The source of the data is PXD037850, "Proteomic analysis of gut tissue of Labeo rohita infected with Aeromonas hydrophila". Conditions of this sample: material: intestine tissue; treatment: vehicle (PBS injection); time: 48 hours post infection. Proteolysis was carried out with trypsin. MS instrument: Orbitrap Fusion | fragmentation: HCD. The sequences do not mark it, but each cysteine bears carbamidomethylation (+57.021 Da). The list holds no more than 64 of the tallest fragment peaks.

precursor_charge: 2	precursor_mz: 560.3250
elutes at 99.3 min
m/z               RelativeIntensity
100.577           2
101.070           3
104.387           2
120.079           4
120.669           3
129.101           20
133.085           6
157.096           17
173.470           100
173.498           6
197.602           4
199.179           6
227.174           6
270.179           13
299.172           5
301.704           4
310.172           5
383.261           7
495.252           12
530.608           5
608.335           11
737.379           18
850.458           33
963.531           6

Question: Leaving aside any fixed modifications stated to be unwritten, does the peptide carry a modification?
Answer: Yes; carbamylation on the N-terminus.

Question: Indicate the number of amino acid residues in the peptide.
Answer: 9 amino acid residues.

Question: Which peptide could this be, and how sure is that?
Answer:
* (+43.01)-LILELGQYK (confidence 0.85)

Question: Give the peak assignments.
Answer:
101.07 → Imm-Q
129.10 → a1
157.10 → b1
199.18 → int. IL-CO
227.17 → int. IL
270.18 → b2
310.17 → y2
383.26 → b3
495.25 → y4
608.34 → y5
737.38 → y6
850.46 → y7

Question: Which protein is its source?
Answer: Peripherin (ROHU_029982, A0A498M1K6), residues 105 to 113.

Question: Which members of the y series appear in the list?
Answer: y2, y4, y5, y6 and y7.

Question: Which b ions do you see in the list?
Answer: b1, b2 and b3.

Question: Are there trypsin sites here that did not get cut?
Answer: Zero.